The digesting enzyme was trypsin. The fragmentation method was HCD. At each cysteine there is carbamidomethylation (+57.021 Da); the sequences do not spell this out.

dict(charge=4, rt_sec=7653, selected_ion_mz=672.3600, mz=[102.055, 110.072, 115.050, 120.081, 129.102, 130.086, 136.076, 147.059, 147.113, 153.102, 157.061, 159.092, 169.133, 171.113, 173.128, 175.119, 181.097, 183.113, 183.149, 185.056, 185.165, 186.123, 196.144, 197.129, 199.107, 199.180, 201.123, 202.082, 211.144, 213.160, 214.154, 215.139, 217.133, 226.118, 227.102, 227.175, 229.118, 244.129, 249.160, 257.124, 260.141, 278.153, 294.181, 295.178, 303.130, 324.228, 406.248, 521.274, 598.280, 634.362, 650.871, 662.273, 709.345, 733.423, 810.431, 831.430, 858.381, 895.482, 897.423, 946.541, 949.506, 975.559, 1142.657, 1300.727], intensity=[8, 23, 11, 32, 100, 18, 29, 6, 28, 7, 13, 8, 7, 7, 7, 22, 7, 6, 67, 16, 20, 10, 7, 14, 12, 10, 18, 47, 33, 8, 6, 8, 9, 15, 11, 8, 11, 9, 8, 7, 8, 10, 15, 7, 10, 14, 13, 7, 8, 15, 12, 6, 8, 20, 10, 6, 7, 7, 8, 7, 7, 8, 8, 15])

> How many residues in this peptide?
Number of residues: 24.

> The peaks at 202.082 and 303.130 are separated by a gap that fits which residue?
The gap is 101.048, which matches threonine (T), residue mass 101.048.

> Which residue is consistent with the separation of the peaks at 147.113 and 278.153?
Peak-to-peak difference 131.040; matches methionine (M), residue mass 131.040.

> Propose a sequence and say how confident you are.
SNTPILVDGKDVM[Oxidation]PEVNKVLDKMK [0.99]

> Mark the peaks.
129.102 [y1-18]; 202.082 [b2]; 147.113 [y1]; 733.423 [y6]; 130.086 [y1-17]; 185.056 [b2-17]; 1300.727 [y11]; 634.362 [y5]; 324.228 [internal-PIL]; 406.248 [y3]; 650.871 [y11^2+]; 303.130 [b3]; 278.153 [y2]; 102.055 [immonium E]; 975.559 [y8]; 260.141 [y2-18]; 895.482 [y15^2+]; 521.274 [y4]; 831.430 [y14^2+]

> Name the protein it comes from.
Glucose-6-phosphate isomerase (GPI, P06744), residues 107 to 130.

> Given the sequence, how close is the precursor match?
Referenced to the computed m/z of 672.3593, the error is +1.0 ppm.

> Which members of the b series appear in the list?
b2 and b3.